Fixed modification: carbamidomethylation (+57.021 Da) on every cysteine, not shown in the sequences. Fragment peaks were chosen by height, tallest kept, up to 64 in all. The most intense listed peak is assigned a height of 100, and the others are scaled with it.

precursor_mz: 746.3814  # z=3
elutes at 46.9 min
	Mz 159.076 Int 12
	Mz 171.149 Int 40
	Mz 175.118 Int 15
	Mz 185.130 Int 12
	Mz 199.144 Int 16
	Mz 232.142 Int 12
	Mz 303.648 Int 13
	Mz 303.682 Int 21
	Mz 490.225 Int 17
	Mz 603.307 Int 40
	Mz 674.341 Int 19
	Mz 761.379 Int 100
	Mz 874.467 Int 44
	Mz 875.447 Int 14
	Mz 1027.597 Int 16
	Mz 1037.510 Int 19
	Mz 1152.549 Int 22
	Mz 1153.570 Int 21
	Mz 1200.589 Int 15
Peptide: VVDSKVTDQIDYLSAIEEGR [99%]
PTMs: none
Formula: C96H157N25O36
Matched intensity: 79%
Bonds covered: 10 of 19
Annotated peaks: y7 = 761.379, y8 = 874.467, y5 = 603.307, a2 = 171.149, y10 = 1152.549, y6 = 674.341, y9 = 1037.510, y4 = 490.225, b2 = 199.144, b11 = 1200.589, y1 = 175.118, y2 = 232.142, int. SA = 159.076

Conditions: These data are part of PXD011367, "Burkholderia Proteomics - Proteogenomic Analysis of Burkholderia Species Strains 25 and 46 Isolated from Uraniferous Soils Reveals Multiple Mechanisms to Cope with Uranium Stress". The biological source of the sample is Burkholderia sp. H5.7(2011). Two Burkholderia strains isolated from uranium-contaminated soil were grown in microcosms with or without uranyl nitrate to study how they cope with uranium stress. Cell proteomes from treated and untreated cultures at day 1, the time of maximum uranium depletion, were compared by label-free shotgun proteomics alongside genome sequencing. The sample: strain: SRS-46; genome: SAMN08567954; material: cells; treatment: uranyl nitrate; dose: 1000 µM uranium; time: 1 day; medium: 4 M medium with 0.04% yeast extract. The protease here was trypsin. The instrument in this experiment was Q Exactive.